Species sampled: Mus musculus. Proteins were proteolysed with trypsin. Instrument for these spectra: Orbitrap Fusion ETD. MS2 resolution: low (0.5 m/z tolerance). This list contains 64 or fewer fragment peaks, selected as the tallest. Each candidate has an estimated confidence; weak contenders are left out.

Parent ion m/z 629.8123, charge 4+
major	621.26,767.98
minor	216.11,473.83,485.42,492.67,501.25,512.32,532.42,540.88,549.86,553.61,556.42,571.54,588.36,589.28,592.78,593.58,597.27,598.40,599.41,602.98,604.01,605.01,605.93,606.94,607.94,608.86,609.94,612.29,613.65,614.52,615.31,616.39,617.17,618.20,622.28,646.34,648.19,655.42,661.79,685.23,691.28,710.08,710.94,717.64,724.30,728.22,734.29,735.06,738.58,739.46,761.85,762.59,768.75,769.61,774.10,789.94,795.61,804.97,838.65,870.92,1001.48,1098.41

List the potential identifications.
SQTEEHEEAGPLPTKVNLAHSEI, probability 99%

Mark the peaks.
b2 (216.11), y11++ (605.01), y13++ (710.08), y20+++ (734.29), y14++ (738.58), y21-H2O+++ (761.85), y21+++ (767.98), y15++ (774.10), y16++ (838.65), b10 (1098.41)

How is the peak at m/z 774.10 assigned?
m/z: 774.10 | Ion: y15++ | Description: the last 15 residues (AGPLPTKVNLAHSEI), charge 2+

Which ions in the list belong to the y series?
y11, y13, y14, y15, y16, y20 and y21.

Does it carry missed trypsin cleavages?
missed=1; after K15.